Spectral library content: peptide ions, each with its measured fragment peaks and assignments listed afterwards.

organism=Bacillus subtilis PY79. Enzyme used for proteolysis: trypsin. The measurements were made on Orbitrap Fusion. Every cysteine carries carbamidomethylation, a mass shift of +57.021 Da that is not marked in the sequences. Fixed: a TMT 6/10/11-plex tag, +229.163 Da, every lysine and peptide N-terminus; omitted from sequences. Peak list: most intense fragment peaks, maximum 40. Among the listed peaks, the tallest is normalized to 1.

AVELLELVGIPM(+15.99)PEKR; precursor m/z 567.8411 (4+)
102.055: 0.03 (imm E);
110.071: 0.04;
120.081: 0.03;
136.076: 0.03;
144.077: 0.03;
172.072: 0.20;
230.171: 0.07 (intact tag);
248.182: 0.04;
254.114: 0.03;
259.268: 0.17;
271.141: 0.58;
301.208: 0.03 (b1);
325.152: 0.06;
342.178: 1.00;
376.277: 0.07;
400.277: 0.04 (b2);
455.263: 0.04;
483.243: 0.05;
489.362: 0.05;
529.320: 0.24 (b3);
532.378: 0.04 (y2);
642.405: 0.33 (b4);
741.448: 0.04 (y4-NH3);
755.489: 0.17 (b5);
758.474: 0.06 (y4);
884.531: 0.25 (b6);
921.537: 0.04;
938.564: 0.35 (y6-CH4SO);
951.546: 0.03;
1002.563: 0.16 (y6);
1051.649: 0.04 (y7-CH4SO);
1108.674: 0.26 (y8-CH4SO);
1135.604: 0.09;
1172.670: 0.12 (y8);
1207.740: 0.13 (y9-CH4SO);
1272.741: 0.08;
1320.824: 0.06 (y10-CH4SO);
1385.823: 0.03;
1449.866: 0.03 (y11-CH4SO);
1450.870: 0.03 (y11-CH4SO M+1)
Conf.: 99%